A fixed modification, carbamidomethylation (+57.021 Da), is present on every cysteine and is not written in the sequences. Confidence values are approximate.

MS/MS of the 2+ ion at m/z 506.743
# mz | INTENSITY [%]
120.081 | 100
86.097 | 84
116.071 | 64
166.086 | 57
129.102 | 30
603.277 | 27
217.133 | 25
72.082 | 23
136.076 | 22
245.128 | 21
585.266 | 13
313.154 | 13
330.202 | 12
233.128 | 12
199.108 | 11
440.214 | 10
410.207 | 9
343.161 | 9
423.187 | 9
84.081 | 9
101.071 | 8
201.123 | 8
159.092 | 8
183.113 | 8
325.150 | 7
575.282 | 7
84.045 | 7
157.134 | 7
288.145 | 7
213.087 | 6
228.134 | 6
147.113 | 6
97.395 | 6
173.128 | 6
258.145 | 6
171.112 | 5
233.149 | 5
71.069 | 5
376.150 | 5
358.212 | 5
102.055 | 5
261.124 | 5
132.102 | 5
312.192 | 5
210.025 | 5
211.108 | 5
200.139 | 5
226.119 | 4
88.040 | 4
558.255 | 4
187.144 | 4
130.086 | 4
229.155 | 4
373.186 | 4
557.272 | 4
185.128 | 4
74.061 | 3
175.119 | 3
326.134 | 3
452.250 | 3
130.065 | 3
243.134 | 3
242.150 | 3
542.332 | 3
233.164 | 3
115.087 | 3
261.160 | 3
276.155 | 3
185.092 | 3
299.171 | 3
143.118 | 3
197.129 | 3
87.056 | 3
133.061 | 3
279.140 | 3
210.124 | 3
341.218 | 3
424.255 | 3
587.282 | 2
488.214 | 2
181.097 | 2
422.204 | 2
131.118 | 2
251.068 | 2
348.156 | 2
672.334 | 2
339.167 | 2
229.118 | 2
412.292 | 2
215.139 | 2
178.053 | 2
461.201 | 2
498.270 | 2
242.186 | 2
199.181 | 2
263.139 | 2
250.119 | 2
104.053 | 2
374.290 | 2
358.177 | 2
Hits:
* QVDPYPFF [99%]
PTMs: none
Chemical formula: C51H65N9O13
Intensity explained: 41%
Backbone bonds with an ion: 6 of 7
Protein: Uncharacterized protein (PLOB_00033580, A0ABN8NZN7)
Protein positions: 744-751
Species: Porites lobata
Measured neutral mass: 1011.471 Da
Cleavage: one end was not made by the enzyme
Residues whose order the peaks leave open: Q1-V2
Identified fragments: imm F at 120.08, y1 at 166.09, b5 at 603.28, imm V at 72.08, imm Y at 136.08, b5-H2O at 585.27, y2 at 313.15, b4 at 440.21, y3 at 410.21, b3 at 343.16, b4-NH3 at 423.19, a1 at 101.07, b3-H2O at 325.15, a5 at 575.28, imm Q-NH3 at 84.05, b2 at 228.13, int(DPY) at 376.15, b2-NH3 at 211.11, a2 at 200.14, imm D at 88.04, b3-NH3 at 326.13, b2-H2O at 210.12, b4-H2O at 422.20, int(PYP) at 358.18

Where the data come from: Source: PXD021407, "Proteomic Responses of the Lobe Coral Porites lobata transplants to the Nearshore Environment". Biological source: Porites lobata. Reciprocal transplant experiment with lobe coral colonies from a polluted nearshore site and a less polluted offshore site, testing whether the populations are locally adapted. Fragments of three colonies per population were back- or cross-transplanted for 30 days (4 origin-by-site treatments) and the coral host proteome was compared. The protease used was trypsin. Recorded with HCD fragmentation (instrument: Q Exactive).